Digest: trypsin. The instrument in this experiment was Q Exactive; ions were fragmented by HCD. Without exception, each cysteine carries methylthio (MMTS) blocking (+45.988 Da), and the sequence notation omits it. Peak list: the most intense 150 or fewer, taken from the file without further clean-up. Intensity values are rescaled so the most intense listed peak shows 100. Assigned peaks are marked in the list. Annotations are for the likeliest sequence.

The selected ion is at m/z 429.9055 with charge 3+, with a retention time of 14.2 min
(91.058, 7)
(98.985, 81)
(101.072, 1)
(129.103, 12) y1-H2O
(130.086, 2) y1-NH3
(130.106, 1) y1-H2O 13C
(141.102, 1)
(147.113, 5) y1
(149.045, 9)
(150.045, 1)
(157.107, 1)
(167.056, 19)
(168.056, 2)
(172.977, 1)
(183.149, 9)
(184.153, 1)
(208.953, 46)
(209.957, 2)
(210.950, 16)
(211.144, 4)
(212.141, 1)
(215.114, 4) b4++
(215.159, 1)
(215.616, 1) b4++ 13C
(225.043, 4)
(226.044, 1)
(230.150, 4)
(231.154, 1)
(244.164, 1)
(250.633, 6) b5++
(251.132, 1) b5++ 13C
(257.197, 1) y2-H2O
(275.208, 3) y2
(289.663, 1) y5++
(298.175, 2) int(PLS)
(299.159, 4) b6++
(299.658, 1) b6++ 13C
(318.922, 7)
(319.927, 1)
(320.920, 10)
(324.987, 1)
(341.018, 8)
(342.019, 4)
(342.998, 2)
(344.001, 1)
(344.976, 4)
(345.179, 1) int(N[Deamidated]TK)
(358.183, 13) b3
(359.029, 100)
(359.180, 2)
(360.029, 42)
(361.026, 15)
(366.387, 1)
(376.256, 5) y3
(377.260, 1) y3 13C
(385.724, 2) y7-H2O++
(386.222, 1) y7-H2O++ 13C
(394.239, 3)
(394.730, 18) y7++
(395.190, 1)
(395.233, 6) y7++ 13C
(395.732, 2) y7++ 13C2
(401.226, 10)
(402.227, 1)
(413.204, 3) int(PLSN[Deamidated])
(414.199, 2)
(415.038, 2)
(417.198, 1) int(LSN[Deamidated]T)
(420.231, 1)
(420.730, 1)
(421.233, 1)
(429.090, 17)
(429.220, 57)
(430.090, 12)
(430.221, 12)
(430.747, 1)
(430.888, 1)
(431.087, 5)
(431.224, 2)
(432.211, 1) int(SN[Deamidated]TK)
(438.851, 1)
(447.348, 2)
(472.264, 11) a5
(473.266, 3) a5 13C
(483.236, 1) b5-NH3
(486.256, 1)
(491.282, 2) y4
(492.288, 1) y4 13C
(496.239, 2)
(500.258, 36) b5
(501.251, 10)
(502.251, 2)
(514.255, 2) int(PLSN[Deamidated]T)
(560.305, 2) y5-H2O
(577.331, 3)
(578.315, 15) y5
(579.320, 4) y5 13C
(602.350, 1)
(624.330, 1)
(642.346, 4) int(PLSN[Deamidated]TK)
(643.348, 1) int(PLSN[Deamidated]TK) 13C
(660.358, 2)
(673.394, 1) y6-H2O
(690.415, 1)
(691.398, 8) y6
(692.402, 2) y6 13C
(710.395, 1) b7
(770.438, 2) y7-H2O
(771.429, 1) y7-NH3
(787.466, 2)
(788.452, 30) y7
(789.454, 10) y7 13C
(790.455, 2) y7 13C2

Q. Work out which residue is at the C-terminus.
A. It is lysine (K).

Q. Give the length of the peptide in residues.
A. Number of residues: 12.

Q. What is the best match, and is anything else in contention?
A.
- RSNAAPLSN[Deamidated]TKK [0.99]

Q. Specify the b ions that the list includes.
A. b3, b4, b5, b6 and b7.

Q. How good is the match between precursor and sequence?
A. Error +0.3 ppm vs. calculated m/z 429.9054.

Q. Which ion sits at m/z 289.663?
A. m/z 289.663 is due to y5++, that is, the last 5 residues (SNTKK), charge 2+.

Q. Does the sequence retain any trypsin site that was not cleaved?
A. 2 left uncut: after R1 and K11.